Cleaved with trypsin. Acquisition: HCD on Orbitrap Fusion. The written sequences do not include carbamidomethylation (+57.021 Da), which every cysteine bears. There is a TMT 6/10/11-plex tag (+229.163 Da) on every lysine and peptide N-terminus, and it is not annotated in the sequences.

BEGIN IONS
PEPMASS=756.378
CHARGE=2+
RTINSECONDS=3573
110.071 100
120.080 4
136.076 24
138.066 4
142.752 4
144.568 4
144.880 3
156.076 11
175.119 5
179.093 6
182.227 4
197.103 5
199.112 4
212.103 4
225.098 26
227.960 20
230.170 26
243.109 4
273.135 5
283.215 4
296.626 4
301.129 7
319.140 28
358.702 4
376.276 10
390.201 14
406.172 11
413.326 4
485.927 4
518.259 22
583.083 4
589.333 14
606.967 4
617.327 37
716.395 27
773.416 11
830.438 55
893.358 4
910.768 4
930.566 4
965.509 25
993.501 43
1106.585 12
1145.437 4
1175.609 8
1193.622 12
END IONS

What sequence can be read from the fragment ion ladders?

The neutral mass is 1510.741 Da for the 2+ precursor at m/z 756.378.

b series, read from the N-terminus, beginning at a proton (1.007):
b1 390.201: +389.194 = C(+57.02) with the terminal +229.16
b2 518.259: +128.058 = Q
b3 617.327: +99.068 = V
b4 716.395: +99.068 = V
b5 773.416: +57.021 = G
b6 830.438: +57.022 = G
b7 993.501: +163.063 = Y
b8 1106.585: +113.084 = L/I
b9 1193.622: +87.037 = S
The whole peptide (MH+ - H2O) lies 300.12 above the last b ion, matching a mass that would fit H + Y, or N + W

From these steps alone: CQVVGGYLS(300.12 Da). I and L are not distinguished.

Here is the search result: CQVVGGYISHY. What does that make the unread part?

HY accounts for the 300.12 gap (calc. 300.122).
Total: 1510.744 Da calculated, 1510.741 Da from the precursor.

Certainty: 0.99
Fragment ions:
110.071: immonium H
136.076: immonium Y
197.103: internal-SH-CO
225.098: internal-SH
230.170: whole tag
301.129: y2-H2O
319.140: y2
390.201: b1
406.172: y3
518.259: b2
589.333: a3
617.327: b3
716.395: b4
773.416: b5
830.438: b6
965.509: a7
993.501: b7
1106.585: b8
1175.609: b9-H2O
1193.622: b9